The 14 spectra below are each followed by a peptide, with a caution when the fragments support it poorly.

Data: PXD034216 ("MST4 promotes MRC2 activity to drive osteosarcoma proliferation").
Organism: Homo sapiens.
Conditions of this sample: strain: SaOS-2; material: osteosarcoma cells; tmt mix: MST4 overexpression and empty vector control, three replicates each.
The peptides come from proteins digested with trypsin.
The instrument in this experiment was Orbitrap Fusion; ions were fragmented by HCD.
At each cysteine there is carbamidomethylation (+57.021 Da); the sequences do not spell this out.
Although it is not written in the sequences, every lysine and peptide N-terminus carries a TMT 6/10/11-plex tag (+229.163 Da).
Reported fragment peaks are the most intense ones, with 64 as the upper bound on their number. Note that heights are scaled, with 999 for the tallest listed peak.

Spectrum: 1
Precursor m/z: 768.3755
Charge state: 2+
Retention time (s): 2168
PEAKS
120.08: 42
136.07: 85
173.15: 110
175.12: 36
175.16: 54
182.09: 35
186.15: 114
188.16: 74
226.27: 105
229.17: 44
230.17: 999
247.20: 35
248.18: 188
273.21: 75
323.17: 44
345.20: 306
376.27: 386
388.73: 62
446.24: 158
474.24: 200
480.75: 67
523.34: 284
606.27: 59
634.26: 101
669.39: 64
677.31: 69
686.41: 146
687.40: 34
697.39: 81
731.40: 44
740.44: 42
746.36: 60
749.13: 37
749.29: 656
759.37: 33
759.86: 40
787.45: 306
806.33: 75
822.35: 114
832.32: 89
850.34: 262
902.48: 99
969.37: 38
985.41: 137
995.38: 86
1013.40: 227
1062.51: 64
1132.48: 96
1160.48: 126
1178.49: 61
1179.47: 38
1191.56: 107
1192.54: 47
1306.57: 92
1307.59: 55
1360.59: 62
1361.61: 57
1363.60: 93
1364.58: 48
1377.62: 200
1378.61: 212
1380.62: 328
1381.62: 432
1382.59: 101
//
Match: DECDTYFK
Reliability: 0.99
Calculated monoisotopic mass: 1534.7379 Da | Share of listed intensity explained: 60% | Backbone bonds with an ion: 7 of 7 | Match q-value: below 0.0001 | Organism: Homo sapiens
Annotation:
mz,ion
230.17,tag ion
749.29,b4
376.27,y1
345.20,b1
787.45,y4
523.34,y2
850.34,b5
1013.40,b6
474.24,b2
446.24,a2
686.41,y3
985.41,a6
1160.48,b7
822.35,a5
1191.56,y7
634.26,b3
902.48,y5
1132.48,a7
832.32,b5-H2O
995.38,b6-H2O
136.07,immonium Y
1062.51,y6
606.27,a3
120.08,immonium F
759.86,p-NH3^2
759.37,p-H2O^2

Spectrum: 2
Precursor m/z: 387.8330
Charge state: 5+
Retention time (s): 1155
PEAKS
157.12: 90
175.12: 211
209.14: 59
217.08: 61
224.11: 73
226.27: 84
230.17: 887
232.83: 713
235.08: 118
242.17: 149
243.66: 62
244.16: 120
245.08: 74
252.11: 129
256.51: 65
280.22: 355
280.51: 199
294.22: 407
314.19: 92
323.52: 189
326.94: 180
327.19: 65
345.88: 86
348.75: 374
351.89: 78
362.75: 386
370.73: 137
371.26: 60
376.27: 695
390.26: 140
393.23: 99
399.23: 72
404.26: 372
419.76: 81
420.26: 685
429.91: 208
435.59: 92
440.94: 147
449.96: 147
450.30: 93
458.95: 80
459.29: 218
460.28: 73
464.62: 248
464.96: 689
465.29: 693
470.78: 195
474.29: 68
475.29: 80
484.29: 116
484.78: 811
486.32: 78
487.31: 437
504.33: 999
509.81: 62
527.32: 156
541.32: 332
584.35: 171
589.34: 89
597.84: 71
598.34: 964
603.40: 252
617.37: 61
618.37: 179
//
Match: KHDEINHVQK
Reliability: 0.99
Calculated monoisotopic mass: 1934.1306 Da | Share of listed intensity explained: 53% | Backbone bonds with an ion: 9 of 9 | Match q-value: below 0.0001 | Organism: Homo sapiens
Annotation:
mz,ion
504.33,y2
598.34,b6^2
230.17,tag ion
484.78,b4^2
376.27,y1
420.26,b3^2
487.31,y2-NH3
294.22,b1^2
362.75,b2^2
541.32,b5^2
603.40,y3
280.51,b3^3
323.52,b4^3
242.17,b2^3
370.73,y4^2
252.11,int NH
244.16,y2-NH3^2
589.34,b6-H2O^2
486.32,y2-H2O
245.08,int DE
224.11,int NH-CO
399.23,b6^3
217.08,int DE-CO

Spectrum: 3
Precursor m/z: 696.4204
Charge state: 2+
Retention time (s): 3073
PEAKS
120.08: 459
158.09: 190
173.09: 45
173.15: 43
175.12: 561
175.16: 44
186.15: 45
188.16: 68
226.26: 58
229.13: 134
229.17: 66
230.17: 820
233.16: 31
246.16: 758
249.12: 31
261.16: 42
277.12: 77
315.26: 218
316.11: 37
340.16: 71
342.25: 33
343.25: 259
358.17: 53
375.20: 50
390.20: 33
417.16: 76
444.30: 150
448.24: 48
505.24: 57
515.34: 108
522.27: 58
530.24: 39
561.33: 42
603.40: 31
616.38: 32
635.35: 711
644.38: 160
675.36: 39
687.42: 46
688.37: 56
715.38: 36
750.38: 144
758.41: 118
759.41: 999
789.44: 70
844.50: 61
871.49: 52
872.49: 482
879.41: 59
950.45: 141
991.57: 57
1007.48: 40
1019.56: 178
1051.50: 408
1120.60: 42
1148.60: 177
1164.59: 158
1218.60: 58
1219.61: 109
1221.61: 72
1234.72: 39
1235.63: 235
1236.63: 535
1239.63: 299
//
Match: M(+15.99)ALDINIK
Reliability: 0.35
Other candidates: ICRKEAR via the M+1 peak 0.15; SMLLDLNK 0.10
Annotation under the best match:
mz,ion
230.17,tag ion
789.44,b5
448.24,b2
687.42,p-H2O^2
561.33,b3
603.40,y3

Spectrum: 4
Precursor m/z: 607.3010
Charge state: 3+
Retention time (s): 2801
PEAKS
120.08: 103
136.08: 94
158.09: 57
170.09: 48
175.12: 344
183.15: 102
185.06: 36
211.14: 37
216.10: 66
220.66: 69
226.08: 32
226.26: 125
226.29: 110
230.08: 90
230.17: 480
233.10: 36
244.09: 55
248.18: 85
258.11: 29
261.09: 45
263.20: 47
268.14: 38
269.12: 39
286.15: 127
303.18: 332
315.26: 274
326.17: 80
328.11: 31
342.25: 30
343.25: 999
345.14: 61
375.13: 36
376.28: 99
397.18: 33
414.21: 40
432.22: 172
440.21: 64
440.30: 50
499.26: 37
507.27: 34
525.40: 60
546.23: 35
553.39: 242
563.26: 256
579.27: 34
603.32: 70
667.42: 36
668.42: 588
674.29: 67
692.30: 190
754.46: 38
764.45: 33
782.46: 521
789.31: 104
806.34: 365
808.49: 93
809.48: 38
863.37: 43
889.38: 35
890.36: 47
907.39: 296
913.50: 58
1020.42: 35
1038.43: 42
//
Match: IPIDNMTNEMEQR
Reliability: 0.99
Calculated monoisotopic mass: 1818.8807 Da | Share of listed intensity explained: 82% | Backbone bonds with an ion: 12 of 12 | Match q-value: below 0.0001 | Organism: Homo sapiens
Annotation:
mz,ion
343.25,b1
668.42,b4
782.46,b5
230.17,tag ion
806.34,y6
175.12,y1
303.18,y2
907.39,y7
315.26,a1
563.26,y4
553.39,b3
692.30,y5
432.22,y3
286.15,y2-NH3
789.31,y6-NH3
183.15,int PI-CO
230.08,int DN
326.17,int PID
674.29,y5-H2O
216.10,int TN
440.21,int PIDN
345.14,int TNE
525.40,a3
913.50,b6
158.09,y1-NH3
244.09,int NE
440.30,b2
890.36,y7-NH3
261.09,int EM
1038.43,y8
414.21,y3-H2O
211.14,int PI
375.13,int NEM
233.10,int MT
546.23,y4-NH3
889.38,y7-H2O
1020.42,y8-H2O
764.45,b5-H2O
226.08,int NE-H2O
258.11,int EQ

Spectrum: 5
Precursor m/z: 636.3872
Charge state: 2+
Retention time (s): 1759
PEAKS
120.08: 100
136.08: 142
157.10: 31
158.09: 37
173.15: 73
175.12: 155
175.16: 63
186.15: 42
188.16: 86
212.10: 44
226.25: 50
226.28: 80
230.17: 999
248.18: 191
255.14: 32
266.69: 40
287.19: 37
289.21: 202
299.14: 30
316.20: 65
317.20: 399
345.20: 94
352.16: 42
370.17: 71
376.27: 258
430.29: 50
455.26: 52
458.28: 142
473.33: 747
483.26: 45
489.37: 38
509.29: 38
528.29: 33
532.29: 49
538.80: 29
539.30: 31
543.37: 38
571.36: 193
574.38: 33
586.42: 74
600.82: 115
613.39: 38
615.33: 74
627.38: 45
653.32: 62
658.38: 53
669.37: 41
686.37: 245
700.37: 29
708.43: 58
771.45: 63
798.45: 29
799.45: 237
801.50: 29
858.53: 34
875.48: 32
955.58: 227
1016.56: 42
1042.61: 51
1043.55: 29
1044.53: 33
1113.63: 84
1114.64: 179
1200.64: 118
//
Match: SPGGSALPK
Reliability: 0.99
Calculated monoisotopic mass: 1270.7651 Da | Share of listed intensity explained: 55% | Backbone bonds with an ion: 8 of 8 | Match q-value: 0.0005 | Organism: Homo sapiens
Annotation:
mz,ion
230.17,tag ion
473.33,y2
317.20,b1
376.27,y1
686.37,b6
799.45,b7
955.58,y8
289.21,a1
586.42,y3
615.33,b5
370.17,int PGGSA
771.45,a7
627.38,p-H2O^2
483.26,int PGGSAL
212.10,int PGG
858.53,y7
528.29,b4
801.50,y6

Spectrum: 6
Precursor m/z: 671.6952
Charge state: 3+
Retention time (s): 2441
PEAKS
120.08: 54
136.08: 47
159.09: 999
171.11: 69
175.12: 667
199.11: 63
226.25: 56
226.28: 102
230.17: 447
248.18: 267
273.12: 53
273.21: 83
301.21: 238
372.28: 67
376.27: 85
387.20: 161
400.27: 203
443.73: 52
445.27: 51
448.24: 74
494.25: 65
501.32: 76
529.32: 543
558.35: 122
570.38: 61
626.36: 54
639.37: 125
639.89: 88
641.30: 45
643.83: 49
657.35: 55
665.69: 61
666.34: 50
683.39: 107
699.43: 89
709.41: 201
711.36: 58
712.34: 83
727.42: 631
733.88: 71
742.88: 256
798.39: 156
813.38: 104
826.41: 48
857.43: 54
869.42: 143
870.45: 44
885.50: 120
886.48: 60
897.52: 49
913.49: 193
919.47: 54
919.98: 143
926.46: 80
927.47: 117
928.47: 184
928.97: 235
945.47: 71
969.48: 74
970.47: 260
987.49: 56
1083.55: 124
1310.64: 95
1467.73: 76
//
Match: AVEPTWLTASNARPDR
Reliability: 0.99
Calculated monoisotopic mass: 2012.0642 Da | Share of listed intensity explained: 69% | Backbone bonds with an ion: 10 of 15 | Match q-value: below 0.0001 | Organism: Homo sapiens
Annotation:
mz,ion
159.09,immonium W
175.12,y1
727.42,b5
529.32,b3
230.17,tag ion
970.47,y9-NH3
742.88,y13^2
301.21,b1
400.27,b2
709.41,b5-H2O
913.49,b6
387.20,y3
869.42,y8-NH3
919.98,b15^2
1083.55,y10-NH3
885.50,a6
699.43,a5
273.21,a1
501.32,a3
1467.73,y13-NH3
969.48,y9-H2O
733.88,y13-H2O^2
171.11,int PT-CO
372.28,a2
494.25,y9^2
199.11,int PT
665.69,p-H2O^3
987.49,y9
626.36,b4
273.12,y2-NH3
443.73,y8^2
643.83,y11^2

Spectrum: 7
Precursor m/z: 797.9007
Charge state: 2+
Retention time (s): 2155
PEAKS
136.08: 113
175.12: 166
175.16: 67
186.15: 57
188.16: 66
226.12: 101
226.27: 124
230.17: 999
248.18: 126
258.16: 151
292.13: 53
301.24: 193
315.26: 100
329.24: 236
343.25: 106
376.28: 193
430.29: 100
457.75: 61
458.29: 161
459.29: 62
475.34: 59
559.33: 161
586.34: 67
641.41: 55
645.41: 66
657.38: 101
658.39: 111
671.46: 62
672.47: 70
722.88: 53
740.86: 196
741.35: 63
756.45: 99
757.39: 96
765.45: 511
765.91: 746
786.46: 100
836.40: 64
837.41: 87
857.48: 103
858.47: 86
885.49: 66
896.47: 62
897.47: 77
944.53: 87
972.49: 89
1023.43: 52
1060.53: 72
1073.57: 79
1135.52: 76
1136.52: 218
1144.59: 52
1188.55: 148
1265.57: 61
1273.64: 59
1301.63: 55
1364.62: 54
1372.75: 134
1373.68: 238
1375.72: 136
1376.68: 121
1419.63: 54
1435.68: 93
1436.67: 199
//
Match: LSEVQASEAEM(+15.99)R
Reliability: 0.90
Calculated monoisotopic mass: 1593.7871 Da | Share of listed intensity explained: 30% | Backbone bonds with an ion: 11 of 11 | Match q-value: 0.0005 | Organism: Homo sapiens
Annotation:
mz,ion
230.17,tag ion
175.12,y1
559.33,b3
258.16,y2-CH4SO
1188.55,y11-CH4SO
658.39,b4
343.25,b1
857.48,b6
430.29,b2
786.46,b5
315.26,a1
944.53,b7
1073.57,b8
1273.64,b10
1144.59,b9

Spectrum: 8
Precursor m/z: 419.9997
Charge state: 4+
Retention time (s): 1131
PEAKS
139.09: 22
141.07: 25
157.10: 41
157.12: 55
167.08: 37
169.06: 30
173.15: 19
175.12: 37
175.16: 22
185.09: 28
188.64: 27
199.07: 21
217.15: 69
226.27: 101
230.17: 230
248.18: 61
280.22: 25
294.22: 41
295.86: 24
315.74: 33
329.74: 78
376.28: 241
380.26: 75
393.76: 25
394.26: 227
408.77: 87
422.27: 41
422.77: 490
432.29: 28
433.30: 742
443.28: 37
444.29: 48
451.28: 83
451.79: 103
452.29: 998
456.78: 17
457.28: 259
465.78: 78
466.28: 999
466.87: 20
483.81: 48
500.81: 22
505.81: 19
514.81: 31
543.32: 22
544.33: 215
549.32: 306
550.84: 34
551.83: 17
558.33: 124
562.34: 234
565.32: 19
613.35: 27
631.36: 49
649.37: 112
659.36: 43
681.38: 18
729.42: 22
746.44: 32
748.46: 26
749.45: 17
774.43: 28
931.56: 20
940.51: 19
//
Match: KAEGSPSEGK
Reliability: 0.99
Calculated monoisotopic mass: 1675.9713 Da | Share of listed intensity explained: 65% | Backbone bonds with an ion: 9 of 9 | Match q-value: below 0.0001 | Organism: Homo sapiens
Annotation:
mz,ion
466.28,b5^2
433.30,y2
422.77,b4^2
549.32,b7-H2O^2
457.28,b5-H2O^2
376.28,y1
562.34,y3
230.17,tag ion
394.26,b3^2
544.33,y3-H2O
558.33,b7^2
649.37,y4
329.74,b2^2
217.15,y2^2
631.36,y4-H2O
157.10,int SP-CO
294.22,b1^2
167.08,int SP-H2O
514.81,b6^2
185.09,int SP
188.64,y1^2
931.56,b5
505.81,b6-H2O^2

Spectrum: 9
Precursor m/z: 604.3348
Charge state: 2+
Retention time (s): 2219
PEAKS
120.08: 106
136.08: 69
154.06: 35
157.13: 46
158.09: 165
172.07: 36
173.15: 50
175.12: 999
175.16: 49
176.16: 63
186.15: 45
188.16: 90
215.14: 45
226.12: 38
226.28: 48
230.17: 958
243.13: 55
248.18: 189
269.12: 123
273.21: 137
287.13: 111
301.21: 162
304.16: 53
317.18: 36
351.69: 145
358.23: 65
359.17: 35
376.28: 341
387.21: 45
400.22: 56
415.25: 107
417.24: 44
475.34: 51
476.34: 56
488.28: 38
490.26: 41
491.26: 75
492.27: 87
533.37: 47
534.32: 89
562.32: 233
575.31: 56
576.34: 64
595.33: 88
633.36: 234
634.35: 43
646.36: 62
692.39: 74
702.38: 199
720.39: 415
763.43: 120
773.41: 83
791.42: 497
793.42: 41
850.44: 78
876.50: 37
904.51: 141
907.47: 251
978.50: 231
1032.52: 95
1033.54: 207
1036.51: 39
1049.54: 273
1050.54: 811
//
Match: AGGFASALER
Reliability: 0.99
Calculated monoisotopic mass: 1206.6560 Da | Share of listed intensity explained: 61% | Backbone bonds with an ion: 9 of 9 | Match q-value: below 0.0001 | Organism: Homo sapiens
Annotation:
mz,ion
175.12,y1
230.17,tag ion
791.42,b7
720.39,b6
907.47,y9
633.36,b5
562.32,b4
702.38,b6-H2O
158.09,y1-NH3
301.21,b1
904.51,b8
273.21,a1
763.43,a7
287.13,y2-NH3
415.25,b3
120.08,immonium F
534.32,a4
595.33,p-H2O^2
773.41,b7-H2O
850.44,y8
692.39,a6
358.23,b2
646.36,y6
400.22,y3-NH3
575.31,y5
243.13,int LE
304.16,y2
215.14,int LE-CO
417.24,y3
793.42,y7
488.28,y4

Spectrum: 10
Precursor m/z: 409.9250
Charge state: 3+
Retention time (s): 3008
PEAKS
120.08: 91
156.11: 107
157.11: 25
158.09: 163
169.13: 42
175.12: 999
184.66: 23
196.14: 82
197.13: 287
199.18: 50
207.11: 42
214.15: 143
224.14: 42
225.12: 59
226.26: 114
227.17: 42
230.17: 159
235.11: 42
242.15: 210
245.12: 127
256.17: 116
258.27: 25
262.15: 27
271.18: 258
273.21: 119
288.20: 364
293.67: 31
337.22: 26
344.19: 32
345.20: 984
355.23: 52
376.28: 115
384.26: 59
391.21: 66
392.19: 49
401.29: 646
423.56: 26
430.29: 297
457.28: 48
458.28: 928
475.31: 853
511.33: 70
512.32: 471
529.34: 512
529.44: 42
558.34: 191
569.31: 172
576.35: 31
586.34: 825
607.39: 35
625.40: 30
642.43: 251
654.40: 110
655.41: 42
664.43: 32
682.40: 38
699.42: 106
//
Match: DLQLQILR
Reliability: 0.99
Calculated monoisotopic mass: 1226.7550 Da | Share of listed intensity explained: 73% | Backbone bonds with an ion: 7 of 7 | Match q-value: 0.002 | Organism: Homo sapiens
Annotation:
mz,ion
175.12,y1
345.20,b1
458.28,b2
586.34,b3
401.29,y3
529.34,y4
512.32,y4-NH3
288.20,y2
430.29,a2
271.18,y2-NH3
642.43,y5
242.15,int LQ
558.34,a3
569.31,b3-NH3
158.09,y1-NH3
230.17,tag ion
214.15,int LQ-CO
699.42,b4
511.33,y4-H2O
384.26,y3-NH3
355.23,int LQL
199.18,int IL-CO
227.17,int IL
625.40,y5-NH3
157.11,y1-H2O

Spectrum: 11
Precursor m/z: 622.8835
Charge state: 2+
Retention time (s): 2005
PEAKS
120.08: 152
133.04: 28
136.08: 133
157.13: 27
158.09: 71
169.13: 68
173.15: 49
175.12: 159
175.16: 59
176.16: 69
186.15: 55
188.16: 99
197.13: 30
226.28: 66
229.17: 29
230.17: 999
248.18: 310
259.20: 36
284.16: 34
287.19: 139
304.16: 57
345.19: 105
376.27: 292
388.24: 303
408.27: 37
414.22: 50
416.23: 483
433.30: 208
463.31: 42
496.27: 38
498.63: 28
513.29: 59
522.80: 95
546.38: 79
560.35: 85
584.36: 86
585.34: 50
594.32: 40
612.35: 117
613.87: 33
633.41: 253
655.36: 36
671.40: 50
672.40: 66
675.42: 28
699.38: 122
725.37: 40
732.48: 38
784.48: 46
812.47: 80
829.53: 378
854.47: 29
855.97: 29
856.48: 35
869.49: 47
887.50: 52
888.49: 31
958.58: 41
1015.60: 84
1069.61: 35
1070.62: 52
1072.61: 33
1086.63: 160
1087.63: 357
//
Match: GEPVSLGK
Reliability: 0.99
Calculated monoisotopic mass: 1243.7542 Da | Share of listed intensity explained: 55% | Backbone bonds with an ion: 7 of 7 | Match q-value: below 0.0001 | Organism: Homo sapiens
Annotation:
mz,ion
230.17,tag ion
416.23,b2
829.53,y6
388.24,a2
376.27,y1
633.41,y4
433.30,y2
287.19,b1
699.38,b5
612.35,b4
584.36,a4
812.47,b6
546.38,y3
513.29,b3
869.49,b7
784.48,a6
958.58,y7
732.48,y5
259.20,a1
284.16,int PVS
613.87,p-H2O^2

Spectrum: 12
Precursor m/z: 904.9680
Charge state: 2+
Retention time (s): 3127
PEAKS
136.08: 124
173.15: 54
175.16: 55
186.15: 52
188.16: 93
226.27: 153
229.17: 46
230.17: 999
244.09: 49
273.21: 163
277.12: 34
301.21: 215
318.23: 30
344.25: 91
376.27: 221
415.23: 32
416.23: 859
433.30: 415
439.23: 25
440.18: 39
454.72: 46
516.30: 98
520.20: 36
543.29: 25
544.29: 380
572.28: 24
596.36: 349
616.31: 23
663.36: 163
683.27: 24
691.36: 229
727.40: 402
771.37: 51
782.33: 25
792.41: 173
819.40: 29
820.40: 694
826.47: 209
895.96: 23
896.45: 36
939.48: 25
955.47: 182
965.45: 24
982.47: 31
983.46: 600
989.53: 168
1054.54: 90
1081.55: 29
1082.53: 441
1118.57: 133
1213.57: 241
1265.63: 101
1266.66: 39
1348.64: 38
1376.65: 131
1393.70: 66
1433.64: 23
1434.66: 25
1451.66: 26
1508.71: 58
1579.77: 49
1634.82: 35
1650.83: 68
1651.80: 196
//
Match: ADQFEYVMYGK
Reliability: 0.99
Calculated monoisotopic mass: 1807.9221 Da | Share of listed intensity explained: 85% | Backbone bonds with an ion: 10 of 10 | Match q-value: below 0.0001 | Organism: Homo sapiens
Annotation:
mz,ion
230.17,tag ion
416.23,b2
820.40,b5
983.46,b6
1082.53,b7
433.30,y2
727.40,y4
544.29,b3
596.36,y3
1213.57,b8
691.36,b4
376.27,y1
301.21,b1
826.47,y5
955.47,a6
792.41,a5
989.53,y6
273.21,a1
663.36,a4
1118.57,y7
1376.65,b9
136.08,immonium Y
1265.63,y8
516.30,a3
1054.54,a7
1393.70,y9
1508.71,y10
244.09,int DQ
440.18,int FEY
1348.64,a9
520.20,int DQFE
896.45,p-NH3^2
277.12,int FE
965.45,b6-H2O
895.96,p-H2O^2

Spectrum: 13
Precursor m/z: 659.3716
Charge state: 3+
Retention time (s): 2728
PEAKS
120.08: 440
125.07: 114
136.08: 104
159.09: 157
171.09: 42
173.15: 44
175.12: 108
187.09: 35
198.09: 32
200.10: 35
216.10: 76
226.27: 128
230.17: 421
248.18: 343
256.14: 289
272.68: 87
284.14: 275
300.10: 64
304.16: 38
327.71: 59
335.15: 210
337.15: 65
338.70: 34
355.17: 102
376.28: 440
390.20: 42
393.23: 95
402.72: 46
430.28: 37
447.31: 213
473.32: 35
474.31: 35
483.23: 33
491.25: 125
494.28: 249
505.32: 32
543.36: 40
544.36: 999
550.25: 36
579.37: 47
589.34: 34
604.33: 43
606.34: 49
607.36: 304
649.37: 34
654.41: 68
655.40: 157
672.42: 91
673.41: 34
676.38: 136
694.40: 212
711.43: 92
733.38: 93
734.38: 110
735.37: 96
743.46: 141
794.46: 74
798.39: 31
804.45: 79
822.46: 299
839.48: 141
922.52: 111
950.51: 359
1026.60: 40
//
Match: YTLSQQPWAQPAK
Reliability: 0.99
Calculated monoisotopic mass: 1975.0933 Da | Share of listed intensity explained: 66% | Backbone bonds with an ion: 11 of 12 | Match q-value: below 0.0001 | Organism: Homo sapiens
Annotation:
mz,ion
544.36,y3
376.28,y1
230.17,tag ion
950.51,b6
607.36,b3
822.46,b5
256.14,int PW-CO
284.14,int PW
494.28,b2
447.31,y2
694.40,b4
655.40,y4-NH3
159.09,immonium W
743.46,y5
676.38,b4-H2O
922.52,a6
136.08,immonium Y
355.17,int PWA
393.23,b1
672.42,y4
272.68,y3^2
804.45,b5-H2O
216.10,int SQ
794.46,a5
579.37,a3
1026.60,y7
430.28,y2-NH3
200.10,int AQ
483.23,int QPWA
198.09,int SQ-H2O

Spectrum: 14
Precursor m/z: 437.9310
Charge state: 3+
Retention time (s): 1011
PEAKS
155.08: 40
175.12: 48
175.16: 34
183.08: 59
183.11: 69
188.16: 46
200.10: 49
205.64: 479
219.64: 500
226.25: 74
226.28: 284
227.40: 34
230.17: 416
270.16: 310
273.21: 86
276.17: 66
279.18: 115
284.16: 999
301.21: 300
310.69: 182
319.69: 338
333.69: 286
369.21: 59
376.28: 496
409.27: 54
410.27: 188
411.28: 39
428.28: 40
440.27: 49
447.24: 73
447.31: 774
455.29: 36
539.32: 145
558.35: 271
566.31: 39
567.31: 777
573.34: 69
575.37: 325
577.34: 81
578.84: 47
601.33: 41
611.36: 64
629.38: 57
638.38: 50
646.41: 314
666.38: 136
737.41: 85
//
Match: AHEVAQAK
Reliability: 0.99
Calculated monoisotopic mass: 1310.7712 Da | Share of listed intensity explained: 69% | Backbone bonds with an ion: 7 of 7 | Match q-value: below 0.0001 | Organism: Homo sapiens
Annotation:
mz,ion
284.16,b3^2
567.31,b3
447.31,y2
219.64,b2^2
376.28,y1
230.17,tag ion
575.37,y3
646.41,y4
301.21,b1
333.69,b4^2
558.35,y3-NH3
410.27,a2
539.32,a3
666.38,b4
273.21,a1
737.41,b5
369.21,b5^2
629.38,y4-NH3
638.38,a4
200.10,int AQ